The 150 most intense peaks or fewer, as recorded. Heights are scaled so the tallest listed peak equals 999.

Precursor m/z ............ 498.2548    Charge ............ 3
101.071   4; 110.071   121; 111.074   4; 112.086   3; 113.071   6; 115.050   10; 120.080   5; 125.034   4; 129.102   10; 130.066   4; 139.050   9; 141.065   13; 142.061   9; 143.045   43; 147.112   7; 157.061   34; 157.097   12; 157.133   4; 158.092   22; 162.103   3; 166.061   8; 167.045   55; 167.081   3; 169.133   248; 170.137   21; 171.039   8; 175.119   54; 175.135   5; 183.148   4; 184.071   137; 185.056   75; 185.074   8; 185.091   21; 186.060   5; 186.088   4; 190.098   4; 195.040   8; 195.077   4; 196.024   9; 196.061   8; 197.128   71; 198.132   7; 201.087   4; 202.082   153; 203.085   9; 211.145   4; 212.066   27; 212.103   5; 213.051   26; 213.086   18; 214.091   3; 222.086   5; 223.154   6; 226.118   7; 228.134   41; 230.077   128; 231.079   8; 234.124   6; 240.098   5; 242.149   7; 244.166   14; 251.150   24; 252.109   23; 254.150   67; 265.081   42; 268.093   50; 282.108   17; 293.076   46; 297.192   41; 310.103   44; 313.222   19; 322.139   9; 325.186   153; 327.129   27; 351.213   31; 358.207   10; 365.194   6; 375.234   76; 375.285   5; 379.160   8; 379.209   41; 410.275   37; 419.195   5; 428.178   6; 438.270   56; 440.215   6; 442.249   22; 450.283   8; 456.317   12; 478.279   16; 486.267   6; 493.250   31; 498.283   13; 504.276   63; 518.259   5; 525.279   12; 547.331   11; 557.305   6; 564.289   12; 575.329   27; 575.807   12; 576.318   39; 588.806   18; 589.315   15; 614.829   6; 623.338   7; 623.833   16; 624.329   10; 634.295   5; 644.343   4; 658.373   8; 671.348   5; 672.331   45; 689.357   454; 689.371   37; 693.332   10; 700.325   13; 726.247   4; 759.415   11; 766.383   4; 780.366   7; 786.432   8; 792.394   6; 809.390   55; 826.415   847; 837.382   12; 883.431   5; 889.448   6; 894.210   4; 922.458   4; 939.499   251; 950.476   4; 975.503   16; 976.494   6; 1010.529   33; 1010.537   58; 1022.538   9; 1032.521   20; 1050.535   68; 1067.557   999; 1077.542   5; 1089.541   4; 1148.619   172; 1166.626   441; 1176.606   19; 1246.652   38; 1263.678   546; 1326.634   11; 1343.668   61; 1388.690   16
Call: NDPVGAIHNAESLR (99%)
Formula: C62H101N21O22; Monoisotopic mass: 1491.7430 Da; Precursor error: -0.3 ppm; Explained intensity: 80%; Bond coverage: 10 of 13; Precursor neutral mass: 1491.743 Da; Order not fixed by the main ion series: N1-D2, N9-A10, S12-L13
Peak assignments:
1067.557  y10
826.415  y7
1263.678  y12
689.357  y6
1166.626  y11
939.499  y8
169.133  int(PV-CO)
1148.619  y11-H2O
325.186  int(PVGA)
202.082  a2
230.077  b2
110.071  immonium H
375.234  y3
197.128  int(PV)
1050.535  y10-NH3
254.150  int(PVG)
504.276  y4
1010.537  y9
438.270  int(PVGAI)
809.390  y7-NH3
175.119  y1
672.331  y6-NH3
310.103  b3-NH3
228.134  int(VGA)
379.209  int(GAIH)
1246.652  y12-NH3
575.329  int(PVGAIH)
327.129  b3
212.066  b2-H2O
213.051  b2-NH3
251.150  int(IH)
252.109  int(HN)
158.092  y1-NH3
170.137  int(PV-CO) M+1
185.091  int(DP-CO)
213.086  int(DP)
623.833  y12-NH3(2+)
525.279  y10-H2O(2+)
157.097  int(VG)
358.207  y3-NH3
129.102  int(VG-CO)
203.085  a2 M+1
231.079  b2 M+1
198.132  int(PV) M+1
242.149  int(GAI)
623.338  y12-H2O(2+)
486.267  y4-H2O
557.305  y5-H2O
223.154  int(IH-CO)
365.194  int(IHN)
671.348  y6-H2O
186.088  int(NA)
111.074  immonium H M+1
201.087  int(AE)
112.086  immonium R-NH3
214.091  int(DP) M+1

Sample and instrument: Protease for the digest: trypsin. The instrument used was Orbitrap Fusion Lumos.